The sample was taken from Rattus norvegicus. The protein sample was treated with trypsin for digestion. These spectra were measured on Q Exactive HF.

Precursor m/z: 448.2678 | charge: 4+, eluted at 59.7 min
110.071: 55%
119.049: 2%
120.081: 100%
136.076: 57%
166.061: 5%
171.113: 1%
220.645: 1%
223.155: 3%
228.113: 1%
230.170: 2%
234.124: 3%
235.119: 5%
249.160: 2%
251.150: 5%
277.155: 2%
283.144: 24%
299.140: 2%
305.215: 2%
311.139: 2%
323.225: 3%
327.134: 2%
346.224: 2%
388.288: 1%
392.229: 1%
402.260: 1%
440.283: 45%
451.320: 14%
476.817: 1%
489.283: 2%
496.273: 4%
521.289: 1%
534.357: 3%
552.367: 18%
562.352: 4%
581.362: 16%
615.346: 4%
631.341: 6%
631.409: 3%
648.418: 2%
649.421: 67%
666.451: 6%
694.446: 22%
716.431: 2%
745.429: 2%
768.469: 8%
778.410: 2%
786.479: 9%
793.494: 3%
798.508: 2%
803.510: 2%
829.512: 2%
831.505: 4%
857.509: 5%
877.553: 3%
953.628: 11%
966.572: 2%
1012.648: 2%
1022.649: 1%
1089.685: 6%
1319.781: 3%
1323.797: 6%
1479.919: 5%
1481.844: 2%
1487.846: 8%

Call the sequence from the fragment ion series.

From precursor m/z 448.2678 and charge 4+, the neutral mass comes to 1789.042 Da.

The y series is read from the C-terminus and starts from water plus a proton (19.018):
y1 451.320: +432.302 = K(+304.21)
y2 552.367: +101.047 = T
y3 649.421: +97.054 = P
y4 786.479: +137.058 = H
y6 1012.648: +226.169 = tentatively L/I + L/I
MH+ - last y ion: 777.40 = an open gap

b series, N-terminal residue first, counted from a proton (1.007):
b2 615.346: +614.339 = a gap that may be F + Y, after taking off the terminal +304.21 (this step gives no order)
b3 778.410: +163.064 = Y

These steps get as far as [614.339]Y[226.169]HPTK(tmtpro), leaving the gaps open.

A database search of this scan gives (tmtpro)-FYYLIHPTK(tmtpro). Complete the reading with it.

(tmtpro)-FY accounts for the 614.339 gap (calc. 614.339).
LI accounts for the 226.169 gap (calc. 226.168).
Total: 1789.042 Da calculated, 1789.042 Da from the precursor.

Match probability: 99%
Fragment ions:
110.071 → imm(H)
120.081 → imm(F)
136.076 → imm(Y)
223.155 → IH-CO internal
235.119 → HP internal
249.160 → YL-CO internal
251.150 → IH internal
277.155 → YL internal
299.140 → YY-CO internal
305.215 → intact tag
327.134 → YY internal
451.320 → y_1+
534.357 → y_2-H2O+
552.367 → y_2+
615.346 → b_2+
631.409 → y_3-H2O+
649.421 → y_3+
768.469 → y_4-H2O+
778.410 → b_3+
786.479 → y_4+
1012.648 → y_6+